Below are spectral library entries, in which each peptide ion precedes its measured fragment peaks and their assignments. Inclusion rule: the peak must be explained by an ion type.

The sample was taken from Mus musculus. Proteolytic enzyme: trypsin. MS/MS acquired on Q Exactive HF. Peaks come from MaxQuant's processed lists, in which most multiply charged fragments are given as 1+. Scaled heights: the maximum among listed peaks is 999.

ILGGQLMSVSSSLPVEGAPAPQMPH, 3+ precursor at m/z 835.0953
(141.1024;26) "internal-AP-CO"
(156.0766;88) "y1"
(169.0970;50) "internal-AP"
(169.1333;202) "internal-PV-CO"
(197.1283;202) "internal-PV"
(199.1797;29) "a2"
(201.1229;17) "internal-SL"
(226.1183;110) "internal-PQ"
(227.1752;34) "b2"
(235.1188;80) "y2-H2O"
(253.1292;255) "y2"
(298.1745;23) "internal-SLP"
(326.1707;182) "internal-PVE"
(356.1922;46) "internal-LGGQ"
(357.1579;108) "internal-PQM"
(357.1776;12) "internal-VEGA"
(361.1708;11) "internal-SVSS"
(383.1917;155) "internal-PVEG"
(384.1696;71) "y3"
(394.2076;73) "internal-PAPQ"
(454.2296;79) "internal-PVEGA"
(469.2759;70) "b5"
(525.2486;167) "internal-PAPQM"
(582.3606;16) "b6"
(609.2807;615) "y5"
(672.3459;12) "y13^2+"
(680.3181;22) "y6"
(713.3998;74) "b7"
(777.3708;999) "y7"
(848.3996;26) "y8"
(899.5002;48) "b9"
(905.4282;255) "y9"
(986.5322;25) "b10"
(1034.4738;27) "y10"
(1055.5560;18) "b11-H2O"
(1133.5374;17) "y11"
(1142.5842;96) "b12-H2O"
(1160.5973;16) "b12"
(1230.5919;523) "y12"
(1255.6726;118) "b13-H2O"
Confidence: very strong